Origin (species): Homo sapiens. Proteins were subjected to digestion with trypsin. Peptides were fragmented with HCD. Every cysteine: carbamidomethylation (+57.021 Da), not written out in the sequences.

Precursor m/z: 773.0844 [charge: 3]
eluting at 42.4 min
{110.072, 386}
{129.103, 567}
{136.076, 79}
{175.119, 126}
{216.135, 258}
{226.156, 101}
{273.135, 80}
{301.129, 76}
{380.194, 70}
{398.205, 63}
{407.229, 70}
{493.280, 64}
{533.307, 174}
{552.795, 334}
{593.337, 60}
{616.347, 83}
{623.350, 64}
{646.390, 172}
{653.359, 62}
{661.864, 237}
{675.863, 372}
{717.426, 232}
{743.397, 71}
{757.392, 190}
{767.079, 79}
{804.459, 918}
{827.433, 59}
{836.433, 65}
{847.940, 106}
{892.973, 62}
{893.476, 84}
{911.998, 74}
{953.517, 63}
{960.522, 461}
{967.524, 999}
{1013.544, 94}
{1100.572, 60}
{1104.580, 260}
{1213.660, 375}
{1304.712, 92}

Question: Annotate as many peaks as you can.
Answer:
y9 967.524
y8 804.459
y18^2 960.522
Imm-H 110.072
b12 1213.660
b13^2 675.863
y10^2 552.795
y10 1104.580
internal SK 216.135
y7 717.426
b14^2 757.392
y5 533.307
y6 646.390
y1 175.119
internal KP 226.156
b10 1013.544
b17^2 M+1 893.476
internal PKGYAV 616.347
internal HY-CO 273.135
p-H2O^3 767.079
Imm-Y 136.076
internal HY 301.129
y17^2 911.998
b4-H2O 380.194
b16^2 836.433
b6 623.350
b4 398.205
b17^2 892.973
b11 1100.572

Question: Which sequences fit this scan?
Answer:
#1 (pyro)-QASKPKGYAVSLHYSALSSLAR | 0.99